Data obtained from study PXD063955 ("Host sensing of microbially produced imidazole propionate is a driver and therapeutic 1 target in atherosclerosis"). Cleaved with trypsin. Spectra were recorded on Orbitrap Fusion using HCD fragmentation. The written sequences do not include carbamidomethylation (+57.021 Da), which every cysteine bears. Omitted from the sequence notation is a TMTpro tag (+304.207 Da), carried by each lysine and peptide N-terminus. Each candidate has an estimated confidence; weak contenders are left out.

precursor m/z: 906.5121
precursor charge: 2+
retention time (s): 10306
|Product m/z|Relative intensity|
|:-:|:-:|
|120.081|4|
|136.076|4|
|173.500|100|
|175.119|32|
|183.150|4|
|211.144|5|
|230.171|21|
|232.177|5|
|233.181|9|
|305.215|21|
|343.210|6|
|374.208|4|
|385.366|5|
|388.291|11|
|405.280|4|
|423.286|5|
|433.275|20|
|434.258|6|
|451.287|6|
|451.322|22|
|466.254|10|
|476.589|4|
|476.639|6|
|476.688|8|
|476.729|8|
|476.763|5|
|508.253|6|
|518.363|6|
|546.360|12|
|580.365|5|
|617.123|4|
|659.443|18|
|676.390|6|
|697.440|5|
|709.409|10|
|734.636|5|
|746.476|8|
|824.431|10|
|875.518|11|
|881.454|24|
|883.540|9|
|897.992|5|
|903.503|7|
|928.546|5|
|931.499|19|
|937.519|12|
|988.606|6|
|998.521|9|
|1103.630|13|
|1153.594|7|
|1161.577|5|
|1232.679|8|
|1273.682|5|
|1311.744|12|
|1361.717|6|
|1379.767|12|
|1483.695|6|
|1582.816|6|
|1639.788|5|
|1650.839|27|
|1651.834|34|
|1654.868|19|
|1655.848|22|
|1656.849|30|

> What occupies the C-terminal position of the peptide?
Lysine, written K.

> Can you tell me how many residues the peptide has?
Length: 10 residues.

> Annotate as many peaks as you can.
| m/z | ion |
|---|---|
| 451.322 | y1 |
| 580.365 | y2 |
| 709.409 | y3 |
| 824.431 | y4 |
| 937.519 | y5 |
| 1153.594 | y7 |
| 1379.767 | y9 |
| 433.275 | b1 |
| 546.360 | b2 |
| 659.443 | b3 |
| 746.476 | b4 |
| 875.518 | b5 |
| 988.606 | b6 |
| 1103.630 | b7 |
| 1232.679 | b8 |
| 1361.717 | b9 |
| 405.280 | a1 |
| 518.363 | a2 |
| 305.215 | cleaved tag |

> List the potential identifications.
QLLSELDEEK, probability 0.99

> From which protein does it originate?
SH3 domain-containing kinase-binding protein 1 (Sh3kbp1, Q8R550), residues 680 to 689.

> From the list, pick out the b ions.
b1, b2, b3, b4, b5, b6, b7, b8 and b9.

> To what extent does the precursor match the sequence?
Theory gives m/z 906.5159; the error is then -4.2 ppm.

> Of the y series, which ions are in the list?
y1, y2, y3, y4, y5, y7 and y9.